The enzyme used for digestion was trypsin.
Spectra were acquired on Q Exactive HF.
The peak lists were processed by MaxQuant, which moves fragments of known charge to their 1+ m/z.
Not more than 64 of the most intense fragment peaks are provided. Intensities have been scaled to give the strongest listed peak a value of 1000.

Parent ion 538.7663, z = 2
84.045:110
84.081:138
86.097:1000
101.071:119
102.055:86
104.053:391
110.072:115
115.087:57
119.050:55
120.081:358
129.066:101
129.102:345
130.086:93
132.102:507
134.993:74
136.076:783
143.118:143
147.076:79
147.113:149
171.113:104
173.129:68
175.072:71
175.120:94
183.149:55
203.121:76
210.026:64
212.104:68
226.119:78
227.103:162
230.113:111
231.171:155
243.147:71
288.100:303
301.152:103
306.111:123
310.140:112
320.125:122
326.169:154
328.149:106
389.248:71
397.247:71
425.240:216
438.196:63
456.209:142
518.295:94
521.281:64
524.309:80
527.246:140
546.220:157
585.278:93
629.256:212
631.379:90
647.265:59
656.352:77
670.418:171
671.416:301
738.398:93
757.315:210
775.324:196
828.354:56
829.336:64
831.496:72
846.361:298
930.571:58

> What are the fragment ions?
132.102	y1 +L
231.171	y2 +V
320.125	b3 +FGD
546.220	b5 +PE
647.265	b6 +T
775.324	b7 +Q
846.361	b8 +A
629.256	b6-H2O
757.315	b7-H2O
828.354	b8-H2O
829.336	b8-NH3
301.152	internal-TQA
310.140	internal-PET-H2O
328.149	internal-PET
456.209	internal-PETQ
527.246	internal-PETQA
84.045	E-H2O immonium
86.097	L/I immonium
101.071	Q immonium
102.055	E immonium
120.081	F immonium

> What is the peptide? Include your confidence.
FGDPETQAVL [near certain]

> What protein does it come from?
Bifunctional purine biosynthetic protein ADE5,7 (ADE57, P07244, Saccharomyces cerevisiae), residues 303 to 312.

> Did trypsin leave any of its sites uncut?
None present.

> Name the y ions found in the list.
y1 and y2.

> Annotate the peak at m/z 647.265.
The signal at m/z 647.265 is annotated b6: the first 6 residues (FGDPET), charge 1+.